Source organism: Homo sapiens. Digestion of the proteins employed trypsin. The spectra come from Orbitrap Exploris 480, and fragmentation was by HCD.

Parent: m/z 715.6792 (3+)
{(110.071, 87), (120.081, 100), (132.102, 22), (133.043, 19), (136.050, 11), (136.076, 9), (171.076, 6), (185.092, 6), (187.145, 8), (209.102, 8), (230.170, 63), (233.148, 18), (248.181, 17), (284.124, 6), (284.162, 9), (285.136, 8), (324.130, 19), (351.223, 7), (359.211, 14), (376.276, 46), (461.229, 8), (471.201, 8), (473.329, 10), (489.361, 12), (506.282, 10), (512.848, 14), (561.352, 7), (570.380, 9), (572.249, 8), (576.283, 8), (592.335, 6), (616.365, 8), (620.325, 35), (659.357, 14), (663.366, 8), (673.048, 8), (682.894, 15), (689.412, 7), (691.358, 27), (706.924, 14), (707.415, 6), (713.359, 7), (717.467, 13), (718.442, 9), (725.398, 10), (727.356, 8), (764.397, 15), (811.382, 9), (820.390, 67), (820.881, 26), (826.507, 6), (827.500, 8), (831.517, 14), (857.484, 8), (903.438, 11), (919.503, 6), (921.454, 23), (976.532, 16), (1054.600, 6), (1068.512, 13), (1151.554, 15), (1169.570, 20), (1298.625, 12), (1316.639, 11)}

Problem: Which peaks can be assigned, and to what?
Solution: 132.102: y1 | 233.148: y2 | 359.211: b1 | 506.282: b2 | 620.325: b3 | 691.358: b4 | 820.390: b5 | 921.454: b6 | 1068.512: b7 | 1169.570: b8 | 1316.639: b9 | 727.356: b10++ | 811.382: y7-H2O | 903.438: b6-H2O | 1151.554: b8-H2O | 1298.625: b9-H2O | 592.335: a3 | 663.366: a4 | 209.102: internal HA | 285.136: internal FH | 324.130: internal HAD | 471.201: internal FHAD | 110.071: imm. H | 120.081: imm. F | 133.043: imm. C(cam) | 230.170: whole tag

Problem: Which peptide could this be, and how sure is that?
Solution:
* [+229.1629]-EFNAETFTFHADIC[+57.0215]TL - confident

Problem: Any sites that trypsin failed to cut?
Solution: None present.